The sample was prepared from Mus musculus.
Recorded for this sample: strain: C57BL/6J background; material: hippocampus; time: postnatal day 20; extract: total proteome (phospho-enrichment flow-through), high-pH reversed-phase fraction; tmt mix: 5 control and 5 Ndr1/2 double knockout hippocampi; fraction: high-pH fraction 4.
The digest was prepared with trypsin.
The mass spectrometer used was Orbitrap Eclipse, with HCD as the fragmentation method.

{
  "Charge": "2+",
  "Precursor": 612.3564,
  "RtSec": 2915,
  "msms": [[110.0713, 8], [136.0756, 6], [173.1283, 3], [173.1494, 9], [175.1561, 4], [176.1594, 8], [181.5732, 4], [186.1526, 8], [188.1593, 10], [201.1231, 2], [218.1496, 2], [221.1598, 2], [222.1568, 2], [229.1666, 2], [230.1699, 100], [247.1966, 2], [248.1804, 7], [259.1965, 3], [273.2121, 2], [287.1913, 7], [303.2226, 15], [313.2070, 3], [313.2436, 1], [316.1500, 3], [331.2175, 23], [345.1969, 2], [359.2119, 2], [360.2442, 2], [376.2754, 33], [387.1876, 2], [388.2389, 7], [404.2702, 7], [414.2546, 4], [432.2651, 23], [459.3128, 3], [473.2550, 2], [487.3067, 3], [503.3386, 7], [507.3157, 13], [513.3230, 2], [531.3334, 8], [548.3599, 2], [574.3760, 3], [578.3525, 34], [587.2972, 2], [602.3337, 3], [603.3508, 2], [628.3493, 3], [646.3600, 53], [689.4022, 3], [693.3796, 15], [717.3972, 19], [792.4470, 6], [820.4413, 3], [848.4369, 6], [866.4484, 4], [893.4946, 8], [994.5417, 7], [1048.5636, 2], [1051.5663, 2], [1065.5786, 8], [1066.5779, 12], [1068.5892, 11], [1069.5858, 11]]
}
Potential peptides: {"(tmt)-TTVDAMK(tmt)": "very high"}
Mass error: -1.2 ppm; Matched intensity: 69%; Bond coverage: 6 of 6; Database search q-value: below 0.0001; Protein: Charged multivesicular body protein 5 (Chmp5, Q9D7S9); Order taken from the database: none
Peak assignments: 376.2754 y1 | 507.3157 y2 | 578.3525 y3 | 693.3796 y4 | 792.4470 y5 | 893.4946 y6 | 331.2175 b1 | 432.2651 b2 | 531.3334 b3 | 646.3600 b4 | 717.3972 b5 | 848.4369 b6 | 414.2546 b2-18 | 513.3230 b3-18 | 628.3493 b4-18 | 303.2226 a1 | 404.2702 a2 | 503.3386 a3 | 689.4022 a5 | 820.4413 a6 | 603.3508 prec-18^2 | 173.1283 int(TV-28) | 201.1231 int(TV) | 316.1500 int(TVD) | 387.1876 int(TVDA) | 230.1699 whole tag